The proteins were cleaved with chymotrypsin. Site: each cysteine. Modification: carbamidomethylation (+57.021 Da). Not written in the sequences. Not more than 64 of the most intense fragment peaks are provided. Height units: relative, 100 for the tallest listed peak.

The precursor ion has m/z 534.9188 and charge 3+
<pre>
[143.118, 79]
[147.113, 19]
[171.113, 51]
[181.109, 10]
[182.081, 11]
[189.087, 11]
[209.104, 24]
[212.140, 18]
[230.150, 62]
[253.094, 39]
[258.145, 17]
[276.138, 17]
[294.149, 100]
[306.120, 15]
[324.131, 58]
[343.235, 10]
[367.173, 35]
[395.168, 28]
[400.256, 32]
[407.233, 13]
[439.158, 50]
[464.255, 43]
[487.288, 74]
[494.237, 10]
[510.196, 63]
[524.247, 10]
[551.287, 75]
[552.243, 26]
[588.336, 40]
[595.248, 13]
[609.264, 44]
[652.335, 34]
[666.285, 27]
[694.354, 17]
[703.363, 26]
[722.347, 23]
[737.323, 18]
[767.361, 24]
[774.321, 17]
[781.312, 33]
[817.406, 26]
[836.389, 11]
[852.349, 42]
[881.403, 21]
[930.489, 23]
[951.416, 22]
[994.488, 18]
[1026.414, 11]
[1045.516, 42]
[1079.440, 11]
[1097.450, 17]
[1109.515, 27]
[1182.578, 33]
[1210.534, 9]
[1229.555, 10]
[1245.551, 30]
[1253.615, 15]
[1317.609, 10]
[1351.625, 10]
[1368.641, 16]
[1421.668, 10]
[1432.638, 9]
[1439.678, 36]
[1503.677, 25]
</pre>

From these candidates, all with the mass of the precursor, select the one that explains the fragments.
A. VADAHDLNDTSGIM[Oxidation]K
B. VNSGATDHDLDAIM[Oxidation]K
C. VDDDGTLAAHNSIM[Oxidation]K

Candidate A. The b and y ion matches total 19 for A, 4 for B and 5 for C.

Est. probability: 99%
Annotation:
- 143.118: a2
- 147.113: y1
- 171.113: b2
- 230.150: y2-CH4SO
- 258.145: a3
- 276.138: y2-H2O
- 294.149: y2
- 324.131: internal DAH
- 343.235: y3-CH4SO
- 395.168: internal ADAH
- 400.256: y4-CH4SO
- 407.233: y3
- 439.158: internal DAHD
- 464.255: y4
- 487.288: y5-CH4SO
- 494.237: b5
- 551.287: y5
- 588.336: y6-CH4SO
- 609.264: b6
- 652.335: y6
- 694.354: a7
- 703.363: y7-CH4SO
- 722.347: b7
- 767.361: y7
- 817.406: y8-CH4SO
- 836.389: b8
- 881.403: y8
- 930.489: y9-CH4SO
- 951.416: b9
- 994.488: y9
- 1045.516: y10-CH4SO
- 1109.515: y10
- 1182.578: y11-CH4SO
- 1229.555: y11-NH3
- 1253.615: y12-CH4SO
- 1317.609: y12
- 1368.641: y13-CH4SO
- 1432.638: y13
- 1439.678: y14-CH4SO
- 1503.677: y14